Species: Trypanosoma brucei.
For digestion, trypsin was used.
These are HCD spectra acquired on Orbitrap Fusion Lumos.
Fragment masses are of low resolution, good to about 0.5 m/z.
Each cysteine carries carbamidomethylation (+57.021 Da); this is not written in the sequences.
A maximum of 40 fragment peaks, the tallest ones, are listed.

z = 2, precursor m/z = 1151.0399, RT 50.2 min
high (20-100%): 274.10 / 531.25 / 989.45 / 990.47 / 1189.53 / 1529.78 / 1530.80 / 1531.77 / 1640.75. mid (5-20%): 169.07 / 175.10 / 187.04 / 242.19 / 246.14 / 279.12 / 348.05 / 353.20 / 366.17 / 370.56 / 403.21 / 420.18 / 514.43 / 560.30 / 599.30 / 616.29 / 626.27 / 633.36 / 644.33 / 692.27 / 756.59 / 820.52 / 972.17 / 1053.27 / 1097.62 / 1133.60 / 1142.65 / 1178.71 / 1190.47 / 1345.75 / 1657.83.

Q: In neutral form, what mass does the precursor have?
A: 2300.065 Da, calculated as (m/z − 1.00728) × 2.

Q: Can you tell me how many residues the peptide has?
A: Residues: 21.

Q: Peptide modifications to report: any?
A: No, nothing to report.

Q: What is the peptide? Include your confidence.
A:
1) SWEQIQPSGVSLPAEGSDEER: firm

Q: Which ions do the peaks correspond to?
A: [(175.10, "y1"), (246.14, "a2"), (274.10, "b2"), (403.21, "b3"), (531.25, "b4"), (616.29, "a5"), (626.27, "b5-H2O"), (644.33, "b5"), (692.27, "y6"), (756.59, "y15-H2O 2+"), (820.52, "y16-H2O 2+"), (989.45, "y9"), (990.47, "y9 M+1"), (1189.53, "y11"), (1190.47, "y11 M+1"), (1345.75, "y13"), (1529.78, "y15"), (1530.80, "y15 M+1"), (1640.75, "y16-NH3"), (1657.83, "y16")]

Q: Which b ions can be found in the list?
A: b2, b3, b4 and b5.

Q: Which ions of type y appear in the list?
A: y1, y6, y9, y11, y13, y15 and y16.